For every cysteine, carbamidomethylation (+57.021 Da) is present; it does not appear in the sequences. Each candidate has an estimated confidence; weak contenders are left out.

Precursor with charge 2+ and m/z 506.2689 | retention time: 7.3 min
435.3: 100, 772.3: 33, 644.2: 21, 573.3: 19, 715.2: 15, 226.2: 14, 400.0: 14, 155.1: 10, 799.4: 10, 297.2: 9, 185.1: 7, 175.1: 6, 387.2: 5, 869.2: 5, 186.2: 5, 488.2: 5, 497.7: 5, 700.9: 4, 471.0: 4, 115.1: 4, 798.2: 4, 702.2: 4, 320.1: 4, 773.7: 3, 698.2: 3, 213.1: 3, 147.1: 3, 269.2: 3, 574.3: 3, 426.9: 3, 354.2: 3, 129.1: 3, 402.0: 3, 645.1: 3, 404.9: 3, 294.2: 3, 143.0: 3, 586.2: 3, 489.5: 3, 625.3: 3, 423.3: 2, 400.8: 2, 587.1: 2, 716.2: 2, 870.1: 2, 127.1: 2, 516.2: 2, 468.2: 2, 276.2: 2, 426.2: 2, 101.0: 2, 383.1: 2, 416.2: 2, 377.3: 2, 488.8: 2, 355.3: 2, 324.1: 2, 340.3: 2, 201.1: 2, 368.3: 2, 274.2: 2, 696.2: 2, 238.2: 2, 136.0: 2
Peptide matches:
  AAPGAAGNGAVR (secure, 99%)
Elemental formula: C41H70N16O14
Monoisotopic mass: 1010.5257 Da
Share of listed intensity explained: 56%
Bond coverage: 8 of 11
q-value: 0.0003
Protein's organism: Homo sapiens
Measured neutral mass: 1010.523 Da
Order not shown by the fragments: N8-A10
Explained peaks: 435.3: y10^2, 772.3: y9, 644.2: y7, 573.3: y6, 715.2: y8, 297.2: b4, 175.1: y1, 115.1: a2, 698.2: y8-NH3, 269.2: a4, 574.3: y6 M+1, 645.1: y7 M+1, 143.0: b2, 716.2: y8 M+1, 516.2: y5, 274.2: y2

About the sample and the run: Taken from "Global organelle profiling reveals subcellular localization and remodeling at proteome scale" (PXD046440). Organisms in this study: Homo sapiens and Human coronavirus OC43. The study maps the subcellular location of human proteins by immuno-capture of organelles and subcellular structures from HEK293 cells carrying CRISPR-introduced endogenous tags, followed by mass spectrometry. It also profiles how protein localization changes after infection with coronavirus OC43. A centrifugation-based nuclear/organelle/cytosol fractionation complements the immunoprecipitations. Sample conditions: strain: HEK293; material: cells. Proteins were digested with trypsin. Tandem mass spectra were obtained on Orbitrap Fusion Lumos by means of HCD fragmentation. Low-resolution MS/MS; allow 0.5 m/z on fragment masses.